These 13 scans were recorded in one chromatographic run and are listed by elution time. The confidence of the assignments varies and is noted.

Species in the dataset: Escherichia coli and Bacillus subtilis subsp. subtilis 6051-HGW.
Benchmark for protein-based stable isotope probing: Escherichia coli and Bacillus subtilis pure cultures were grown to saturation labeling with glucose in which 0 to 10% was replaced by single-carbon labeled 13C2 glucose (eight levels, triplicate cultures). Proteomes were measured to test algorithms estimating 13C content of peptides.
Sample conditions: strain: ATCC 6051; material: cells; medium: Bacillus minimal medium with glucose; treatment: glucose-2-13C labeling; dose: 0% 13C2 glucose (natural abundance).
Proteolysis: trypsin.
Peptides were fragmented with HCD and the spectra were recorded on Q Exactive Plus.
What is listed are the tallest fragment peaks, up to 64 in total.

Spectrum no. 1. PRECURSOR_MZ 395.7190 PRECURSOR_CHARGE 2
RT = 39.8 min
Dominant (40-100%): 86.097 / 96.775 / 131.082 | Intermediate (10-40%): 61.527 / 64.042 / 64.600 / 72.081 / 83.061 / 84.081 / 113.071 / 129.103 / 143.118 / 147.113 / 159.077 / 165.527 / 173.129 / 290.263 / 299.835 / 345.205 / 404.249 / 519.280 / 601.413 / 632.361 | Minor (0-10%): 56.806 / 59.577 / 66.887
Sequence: ASLDASVK (confidence 0.85)
Calculated monoisotopic mass: 789.4232 Da
Precursor mass error: +0.3 ppm
Order not shown by the fragments: A1-S2, A5-V7
Fragment matches: 86.097 = L/I immonium, 131.082 = a2, 159.077 = b2, 519.280 = y5, 72.081 = V immonium, 404.249 = y4, 129.103 = y1-H2O, 84.081 = K-NH3 immonium, 632.361 = y6, 147.113 = y1

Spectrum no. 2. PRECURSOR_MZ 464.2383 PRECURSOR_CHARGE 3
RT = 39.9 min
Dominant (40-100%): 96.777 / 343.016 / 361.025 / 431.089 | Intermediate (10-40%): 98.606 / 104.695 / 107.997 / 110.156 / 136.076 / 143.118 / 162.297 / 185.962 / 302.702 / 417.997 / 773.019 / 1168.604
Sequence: VVKAQWPEETFG (confidence 0.35)
Fragment matches: 1168.604 = b10

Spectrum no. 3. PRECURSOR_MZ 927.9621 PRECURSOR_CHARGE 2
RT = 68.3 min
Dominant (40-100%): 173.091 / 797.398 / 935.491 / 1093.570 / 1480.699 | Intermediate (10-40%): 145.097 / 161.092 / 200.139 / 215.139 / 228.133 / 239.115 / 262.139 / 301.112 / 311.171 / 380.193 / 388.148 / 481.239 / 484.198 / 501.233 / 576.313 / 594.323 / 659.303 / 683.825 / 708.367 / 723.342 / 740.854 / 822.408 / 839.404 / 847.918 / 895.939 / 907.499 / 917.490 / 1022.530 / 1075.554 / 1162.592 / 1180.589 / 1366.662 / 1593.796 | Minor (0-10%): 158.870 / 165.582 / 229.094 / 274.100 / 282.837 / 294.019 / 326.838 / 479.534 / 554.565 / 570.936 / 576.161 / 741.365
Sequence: no confident match

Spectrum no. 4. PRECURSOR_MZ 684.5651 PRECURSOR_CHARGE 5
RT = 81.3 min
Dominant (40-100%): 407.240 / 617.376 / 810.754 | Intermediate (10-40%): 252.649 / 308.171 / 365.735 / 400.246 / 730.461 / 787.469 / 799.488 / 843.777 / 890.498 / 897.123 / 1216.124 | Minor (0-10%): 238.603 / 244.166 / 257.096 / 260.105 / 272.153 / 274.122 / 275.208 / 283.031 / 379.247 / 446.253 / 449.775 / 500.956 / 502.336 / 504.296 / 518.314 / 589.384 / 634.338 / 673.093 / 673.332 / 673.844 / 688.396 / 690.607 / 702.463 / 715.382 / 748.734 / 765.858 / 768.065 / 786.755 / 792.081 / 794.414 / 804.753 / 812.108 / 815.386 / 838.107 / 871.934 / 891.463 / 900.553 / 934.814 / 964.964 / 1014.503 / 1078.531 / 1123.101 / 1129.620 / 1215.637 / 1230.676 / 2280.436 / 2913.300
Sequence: none found

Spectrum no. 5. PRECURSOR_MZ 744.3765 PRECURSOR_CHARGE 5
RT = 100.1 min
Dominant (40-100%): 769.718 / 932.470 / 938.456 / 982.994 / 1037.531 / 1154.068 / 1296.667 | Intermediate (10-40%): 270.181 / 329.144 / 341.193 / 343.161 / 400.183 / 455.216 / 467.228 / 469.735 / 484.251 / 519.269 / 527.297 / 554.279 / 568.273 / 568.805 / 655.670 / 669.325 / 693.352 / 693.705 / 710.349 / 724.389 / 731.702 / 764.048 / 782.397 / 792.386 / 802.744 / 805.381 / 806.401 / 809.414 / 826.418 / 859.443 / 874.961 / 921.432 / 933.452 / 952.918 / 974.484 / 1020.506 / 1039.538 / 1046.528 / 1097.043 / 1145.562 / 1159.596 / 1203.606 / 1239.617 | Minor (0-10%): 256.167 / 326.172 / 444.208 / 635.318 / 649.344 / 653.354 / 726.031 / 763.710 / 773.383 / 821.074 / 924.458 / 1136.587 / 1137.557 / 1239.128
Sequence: unknown

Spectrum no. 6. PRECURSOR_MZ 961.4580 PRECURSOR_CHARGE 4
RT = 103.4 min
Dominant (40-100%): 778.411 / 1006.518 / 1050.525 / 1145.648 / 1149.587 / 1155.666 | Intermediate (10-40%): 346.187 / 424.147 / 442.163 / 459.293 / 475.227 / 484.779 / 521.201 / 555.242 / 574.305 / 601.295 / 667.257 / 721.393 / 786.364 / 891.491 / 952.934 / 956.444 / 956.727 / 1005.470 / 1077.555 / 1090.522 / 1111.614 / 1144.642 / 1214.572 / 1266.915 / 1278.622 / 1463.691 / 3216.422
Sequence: unknown

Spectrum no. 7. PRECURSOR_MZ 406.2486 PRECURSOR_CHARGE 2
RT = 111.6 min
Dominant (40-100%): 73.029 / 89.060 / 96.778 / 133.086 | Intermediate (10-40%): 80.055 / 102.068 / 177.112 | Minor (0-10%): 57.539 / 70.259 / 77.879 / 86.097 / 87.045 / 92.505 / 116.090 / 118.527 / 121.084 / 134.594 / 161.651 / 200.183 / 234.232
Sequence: none found

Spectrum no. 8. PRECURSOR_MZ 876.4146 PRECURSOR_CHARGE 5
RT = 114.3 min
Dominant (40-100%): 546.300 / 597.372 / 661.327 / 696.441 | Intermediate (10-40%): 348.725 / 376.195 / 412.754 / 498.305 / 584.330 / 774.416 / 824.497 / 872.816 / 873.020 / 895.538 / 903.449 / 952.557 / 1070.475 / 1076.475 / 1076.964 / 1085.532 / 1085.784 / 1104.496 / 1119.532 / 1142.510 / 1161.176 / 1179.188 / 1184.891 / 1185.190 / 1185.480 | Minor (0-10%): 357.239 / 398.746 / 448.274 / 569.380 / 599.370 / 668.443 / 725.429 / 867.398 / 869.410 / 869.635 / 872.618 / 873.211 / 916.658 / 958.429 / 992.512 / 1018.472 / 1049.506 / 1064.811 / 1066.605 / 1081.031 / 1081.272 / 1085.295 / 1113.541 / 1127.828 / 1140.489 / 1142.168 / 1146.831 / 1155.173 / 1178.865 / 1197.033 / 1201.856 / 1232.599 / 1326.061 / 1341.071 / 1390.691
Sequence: unassigned

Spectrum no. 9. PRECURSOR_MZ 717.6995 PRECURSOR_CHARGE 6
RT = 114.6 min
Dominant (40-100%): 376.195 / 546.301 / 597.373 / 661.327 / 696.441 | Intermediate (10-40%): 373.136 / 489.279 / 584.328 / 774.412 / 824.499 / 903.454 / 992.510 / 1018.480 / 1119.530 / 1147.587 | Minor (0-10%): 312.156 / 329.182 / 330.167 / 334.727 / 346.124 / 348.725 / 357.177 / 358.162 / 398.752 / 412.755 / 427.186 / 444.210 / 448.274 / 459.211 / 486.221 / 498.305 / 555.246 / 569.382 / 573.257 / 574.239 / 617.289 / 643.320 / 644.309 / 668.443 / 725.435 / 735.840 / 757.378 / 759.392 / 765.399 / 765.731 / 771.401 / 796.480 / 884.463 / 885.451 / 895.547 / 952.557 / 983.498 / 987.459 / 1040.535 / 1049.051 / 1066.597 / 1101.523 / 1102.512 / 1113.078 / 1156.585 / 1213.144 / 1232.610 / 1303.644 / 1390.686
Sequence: not identified

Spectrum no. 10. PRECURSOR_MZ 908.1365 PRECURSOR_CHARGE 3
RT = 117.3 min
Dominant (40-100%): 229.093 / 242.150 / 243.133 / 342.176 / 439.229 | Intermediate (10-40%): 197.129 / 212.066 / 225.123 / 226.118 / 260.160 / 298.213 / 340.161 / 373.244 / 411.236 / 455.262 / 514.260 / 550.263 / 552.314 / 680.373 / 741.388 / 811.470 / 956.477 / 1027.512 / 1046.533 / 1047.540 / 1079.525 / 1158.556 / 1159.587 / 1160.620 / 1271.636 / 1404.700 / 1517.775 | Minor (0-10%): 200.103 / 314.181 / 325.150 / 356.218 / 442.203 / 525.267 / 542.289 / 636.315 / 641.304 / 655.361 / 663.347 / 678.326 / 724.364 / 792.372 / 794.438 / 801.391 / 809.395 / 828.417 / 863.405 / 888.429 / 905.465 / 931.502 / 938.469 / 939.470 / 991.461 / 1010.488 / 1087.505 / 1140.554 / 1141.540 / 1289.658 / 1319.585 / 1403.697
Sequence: unidentified

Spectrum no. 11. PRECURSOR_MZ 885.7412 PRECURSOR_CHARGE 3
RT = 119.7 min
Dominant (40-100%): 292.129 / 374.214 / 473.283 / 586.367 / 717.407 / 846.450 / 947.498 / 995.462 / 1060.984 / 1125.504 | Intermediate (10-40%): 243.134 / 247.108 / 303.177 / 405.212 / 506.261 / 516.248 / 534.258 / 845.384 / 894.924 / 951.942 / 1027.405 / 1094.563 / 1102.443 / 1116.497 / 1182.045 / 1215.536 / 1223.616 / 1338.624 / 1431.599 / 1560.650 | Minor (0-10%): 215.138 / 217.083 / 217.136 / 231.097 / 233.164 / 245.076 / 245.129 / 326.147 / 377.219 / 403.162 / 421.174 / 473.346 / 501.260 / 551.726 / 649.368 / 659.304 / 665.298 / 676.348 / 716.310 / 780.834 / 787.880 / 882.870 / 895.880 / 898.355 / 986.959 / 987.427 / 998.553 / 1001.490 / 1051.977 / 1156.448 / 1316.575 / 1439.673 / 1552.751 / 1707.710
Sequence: unidentified

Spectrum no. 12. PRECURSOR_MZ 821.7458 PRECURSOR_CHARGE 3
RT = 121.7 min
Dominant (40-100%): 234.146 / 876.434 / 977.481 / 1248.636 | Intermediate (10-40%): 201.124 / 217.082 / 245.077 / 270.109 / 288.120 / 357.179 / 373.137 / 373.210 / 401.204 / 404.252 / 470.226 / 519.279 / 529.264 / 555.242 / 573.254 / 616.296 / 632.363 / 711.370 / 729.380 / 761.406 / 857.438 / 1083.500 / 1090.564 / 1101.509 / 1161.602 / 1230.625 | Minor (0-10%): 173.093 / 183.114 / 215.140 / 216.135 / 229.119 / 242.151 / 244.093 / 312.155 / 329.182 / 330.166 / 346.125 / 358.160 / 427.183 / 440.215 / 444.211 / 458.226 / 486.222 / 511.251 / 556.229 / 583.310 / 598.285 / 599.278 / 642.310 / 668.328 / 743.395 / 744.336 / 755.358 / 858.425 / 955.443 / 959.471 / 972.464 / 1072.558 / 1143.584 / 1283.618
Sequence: none found

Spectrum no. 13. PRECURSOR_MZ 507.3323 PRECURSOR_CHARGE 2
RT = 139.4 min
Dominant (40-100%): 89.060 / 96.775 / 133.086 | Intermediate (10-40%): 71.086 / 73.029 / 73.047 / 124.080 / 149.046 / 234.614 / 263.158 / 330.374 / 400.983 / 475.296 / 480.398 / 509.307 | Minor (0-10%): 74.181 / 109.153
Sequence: none found